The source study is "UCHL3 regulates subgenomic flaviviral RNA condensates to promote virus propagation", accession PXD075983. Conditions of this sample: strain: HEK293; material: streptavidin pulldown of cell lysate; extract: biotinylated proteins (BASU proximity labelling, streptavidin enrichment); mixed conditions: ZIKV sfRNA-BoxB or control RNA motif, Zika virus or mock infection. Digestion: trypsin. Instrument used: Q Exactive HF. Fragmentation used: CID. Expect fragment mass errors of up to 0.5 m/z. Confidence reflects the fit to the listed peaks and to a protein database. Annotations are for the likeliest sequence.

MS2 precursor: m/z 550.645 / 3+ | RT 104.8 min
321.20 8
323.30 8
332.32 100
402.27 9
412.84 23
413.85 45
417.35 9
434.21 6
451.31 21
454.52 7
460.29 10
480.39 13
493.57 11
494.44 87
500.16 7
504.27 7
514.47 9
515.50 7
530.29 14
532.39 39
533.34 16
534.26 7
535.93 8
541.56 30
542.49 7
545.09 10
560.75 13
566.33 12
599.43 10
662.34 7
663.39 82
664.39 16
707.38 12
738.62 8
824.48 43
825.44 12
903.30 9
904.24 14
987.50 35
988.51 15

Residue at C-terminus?
Lysine, K.

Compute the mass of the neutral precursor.
The value is 1648.913 Da, the product of (m/z − 1.00728) and 3.

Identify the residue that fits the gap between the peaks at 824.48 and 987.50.
A difference of 163.02 is observed; it matches tyrosine (Y), residue mass 163.06.

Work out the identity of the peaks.
y(1) 451.31, y(2) 566.33, y(3) 663.39, y(3)++ 332.32, y(4)++ 413.85, b(2) 599.43, b(4) 824.48, b(4)++ 412.84, b(5) 987.50, b(5)++ 494.44, y(1)-NH3 434.21, y(3) 13C 664.39, b(4) 13C 825.44, b(5) 13C 988.51

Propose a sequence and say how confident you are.
(+304.21)-FFPQYPDK(+304.21), secure, 99%

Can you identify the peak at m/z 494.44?
m/z 494.44 is assigned as b(5)++, that is, the first 5 residues (FFPQY), charge 2+.

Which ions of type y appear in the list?
y1, y2, y3 and y4.

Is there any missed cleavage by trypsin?
Zero.